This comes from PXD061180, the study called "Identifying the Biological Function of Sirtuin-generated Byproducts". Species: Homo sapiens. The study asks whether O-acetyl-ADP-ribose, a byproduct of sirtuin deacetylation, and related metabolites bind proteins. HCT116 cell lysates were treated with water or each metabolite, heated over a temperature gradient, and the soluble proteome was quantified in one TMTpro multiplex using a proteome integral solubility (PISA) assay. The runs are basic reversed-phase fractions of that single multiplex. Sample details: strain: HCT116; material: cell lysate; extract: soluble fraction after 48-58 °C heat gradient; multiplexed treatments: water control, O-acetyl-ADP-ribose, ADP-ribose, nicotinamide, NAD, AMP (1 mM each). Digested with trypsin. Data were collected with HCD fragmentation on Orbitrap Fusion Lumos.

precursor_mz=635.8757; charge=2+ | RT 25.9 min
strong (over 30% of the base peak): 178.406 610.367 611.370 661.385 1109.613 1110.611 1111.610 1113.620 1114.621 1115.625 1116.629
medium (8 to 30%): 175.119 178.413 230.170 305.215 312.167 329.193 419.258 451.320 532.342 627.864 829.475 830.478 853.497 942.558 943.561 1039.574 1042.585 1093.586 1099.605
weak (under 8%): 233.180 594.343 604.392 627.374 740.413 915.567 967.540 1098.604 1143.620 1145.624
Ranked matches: {"[+304.2071]-NLEPALPGR": "99%"}
Modified residues: a TMTpro tag on the N-terminus; Error: +0.2 ppm; Protein match: Mortality factor 4-like protein 2 (MORF4L2, Q15014); Position in protein: 50-58; Organism: Homo sapiens
Fragment annotation:
- y1, 175.119
- cleaved tag, 305.215
- y3-NH3, 312.167
- y3, 329.193
- b1, 419.258
- b2, 532.342
- y6, 610.367
- b3, 661.385
- b5, 829.475
- b6, 942.558